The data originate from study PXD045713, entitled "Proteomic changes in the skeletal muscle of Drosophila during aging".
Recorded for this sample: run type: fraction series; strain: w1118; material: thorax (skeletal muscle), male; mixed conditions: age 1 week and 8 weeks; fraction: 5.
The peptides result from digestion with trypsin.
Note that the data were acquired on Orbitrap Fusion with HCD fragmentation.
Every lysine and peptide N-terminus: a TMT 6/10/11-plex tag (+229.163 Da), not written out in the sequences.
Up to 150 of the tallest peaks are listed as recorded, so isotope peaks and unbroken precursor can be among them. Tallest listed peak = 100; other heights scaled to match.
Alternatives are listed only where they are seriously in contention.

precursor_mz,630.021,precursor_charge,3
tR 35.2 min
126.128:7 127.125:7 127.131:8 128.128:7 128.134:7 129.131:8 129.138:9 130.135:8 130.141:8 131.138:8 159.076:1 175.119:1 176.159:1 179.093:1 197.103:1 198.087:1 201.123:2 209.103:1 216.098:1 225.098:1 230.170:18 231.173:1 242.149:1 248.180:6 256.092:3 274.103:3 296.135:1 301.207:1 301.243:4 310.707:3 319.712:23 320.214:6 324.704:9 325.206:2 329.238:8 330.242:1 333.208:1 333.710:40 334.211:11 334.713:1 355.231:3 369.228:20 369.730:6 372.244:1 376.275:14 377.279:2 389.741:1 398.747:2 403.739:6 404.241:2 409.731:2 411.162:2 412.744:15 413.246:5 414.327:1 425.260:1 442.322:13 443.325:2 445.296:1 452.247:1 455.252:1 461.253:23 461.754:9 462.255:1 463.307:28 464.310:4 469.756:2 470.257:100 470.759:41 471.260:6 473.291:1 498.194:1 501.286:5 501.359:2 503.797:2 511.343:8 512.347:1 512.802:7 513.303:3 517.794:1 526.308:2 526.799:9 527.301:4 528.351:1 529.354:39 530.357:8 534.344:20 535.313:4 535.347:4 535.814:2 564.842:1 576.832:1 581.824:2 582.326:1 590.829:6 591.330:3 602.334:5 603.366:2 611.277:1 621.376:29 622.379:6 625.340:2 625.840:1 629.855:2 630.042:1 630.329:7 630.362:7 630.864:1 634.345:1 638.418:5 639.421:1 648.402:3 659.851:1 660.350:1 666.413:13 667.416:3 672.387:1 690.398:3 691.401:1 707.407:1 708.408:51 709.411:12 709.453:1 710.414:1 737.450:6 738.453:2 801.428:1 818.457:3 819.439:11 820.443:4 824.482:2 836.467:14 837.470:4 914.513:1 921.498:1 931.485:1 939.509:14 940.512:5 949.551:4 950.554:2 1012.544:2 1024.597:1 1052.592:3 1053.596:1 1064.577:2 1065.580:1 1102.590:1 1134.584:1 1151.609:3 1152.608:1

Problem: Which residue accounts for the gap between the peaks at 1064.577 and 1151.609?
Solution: The two peaks differ by 87.032; this matches serine (S), residue mass 87.032.

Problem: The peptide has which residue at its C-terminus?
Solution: Lysine, symbol K.

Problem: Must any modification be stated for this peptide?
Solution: No reportable modification.

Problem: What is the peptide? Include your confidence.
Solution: VISHASDLQSSASK
Conf.: 99%
Could also be: none close

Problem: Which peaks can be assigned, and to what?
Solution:
reporter: 126.128
reporter: 127.125
reporter: 127.131
reporter: 128.128
reporter: 128.134
reporter: 129.131
reporter: 129.138
reporter: 130.135
reporter: 130.141
reporter: 131.138
internal-AS: 159.076
internal-SH-CO: 197.103
internal-QS-H2O: 198.087
internal-IS: 201.123
internal-HA: 209.103
internal-QS: 216.098
internal-SH: 225.098
tag ion: 230.170
tag ion M+1: 231.173
internal-LQ: 242.149
internal-ASD-H2O: 256.092
internal-ASD: 274.103
internal-SHA: 296.135
a1: 301.243
b4-H2O++: 324.704
b4-H2O++ M+1: 325.206
b1: 329.238
b1 M+1: 330.242
b4++: 333.710
b4++ M+1: 334.211
b4++ M+2: 334.713
b5++: 369.228
b5++ M+1: 369.730
y1: 376.275
y1 M+1: 377.279
b6-H2O++: 403.739
b6-H2O++ M+1: 404.241
y6-H2O++: 409.731
internal-HASD: 411.162
b6++: 412.744
b6++ M+1: 413.246
a2: 414.327
b2: 442.322
b2 M+1: 443.325
y2-H2O: 445.296
b7-H2O++: 461.253
b7-H2O++ M+1: 461.754
b7-H2O++ M+2: 462.255
y2: 463.307
y2 M+1: 464.310
b7++: 470.257
b7++ M+1: 470.759
b7++ M+2: 471.260
a3: 501.359
b3-H2O: 511.343
b3-H2O M+1: 512.347
b8-H2O++: 517.794
b8++: 526.799
b8++ M+1: 527.301
b3: 529.354
b3 M+1: 530.357
y3: 534.344
y3 M+1: 535.347
b9-H2O++: 581.824
b9-H2O++ M+1: 582.326
b9++: 590.829
b9++ M+1: 591.330
y4-H2O: 603.366
y4: 621.376
y4 M+1: 622.379
b10-H2O++: 625.340
b10-H2O++ M+1: 625.840
b10++: 634.345
a4: 638.418
a4 M+1: 639.421
b4-H2O: 648.402
b4: 666.413
b4 M+1: 667.416
y5-H2O: 690.398
y5-H2O M+1: 691.401
y5: 708.408
y5 M+1: 709.411
a5: 709.453
y5 M+2: 710.414
b5: 737.450
b5 M+1: 738.453
y6-H2O: 818.457
y6-NH3: 819.439
y6-NH3 M+1: 820.443
b6: 824.482
y6: 836.467
y6 M+1: 837.470
b7-H2O: 921.498
b7: 939.509
b7 M+1: 940.512
y7: 949.551
y7 M+1: 950.554
a8: 1024.597
b8: 1052.592
b8 M+1: 1053.596
y8: 1064.577
y8 M+1: 1065.580
y9-NH3: 1134.584
y9: 1151.609
y9 M+1: 1152.608

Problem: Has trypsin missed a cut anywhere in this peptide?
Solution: Missed cleavages: none.

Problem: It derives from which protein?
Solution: Pyruvate carboxylase (Pcb, Q0E9E2), residues 431 to 444.

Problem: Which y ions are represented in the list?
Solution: y1, y2, y3, y4, y5, y6, y7, y8 and y9.